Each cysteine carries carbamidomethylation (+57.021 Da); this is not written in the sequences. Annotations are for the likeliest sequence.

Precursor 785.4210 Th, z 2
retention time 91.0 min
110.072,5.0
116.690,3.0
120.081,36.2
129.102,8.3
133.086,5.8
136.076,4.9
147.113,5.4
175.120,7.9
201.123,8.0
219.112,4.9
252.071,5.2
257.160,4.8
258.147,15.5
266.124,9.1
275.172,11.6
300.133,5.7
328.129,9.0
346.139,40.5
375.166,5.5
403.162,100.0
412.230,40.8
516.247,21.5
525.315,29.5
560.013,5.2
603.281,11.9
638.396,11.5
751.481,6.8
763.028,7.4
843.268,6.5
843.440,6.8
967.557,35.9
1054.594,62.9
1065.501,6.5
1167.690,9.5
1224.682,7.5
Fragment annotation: {"110.07": "imm(H)", "120.08": "imm(F)", "129.10": "y1-H2O", "147.11": "y1", "201.12": "int LS", "257.16": "y2-H2O", "258.15": "y2-NH3", "266.12": "int HQ", "275.17": "y2", "328.13": "b3-H2O", "346.14": "b3", "375.17": "a4", "403.16": "b4", "412.23": "y3", "516.25": "b5", "525.32": "y4", "603.28": "b6", "638.40": "y5", "751.48": "y6", "967.56": "y8", "1054.59": "y9", "1167.69": "y10", "1224.68": "y11"}
Ranking:
#1 (pyro)-QSFGLSSELLLHQK (very strong)
Modified residues: cyclisation to pyroglutamate on the N-terminus | Elemental formula: C71H112N18O22 | Monoisotopic mass: 1568.8199 Da | Precursor mass error: +4.8 ppm | Share of listed intensity explained: 88% | Cleavages seen: 10 of 13 | Neutral mass: 1568.827 Da

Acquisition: Sample organism: Homo sapiens. Proteins were digested with trypsin. Note that fragmentation was by HCD.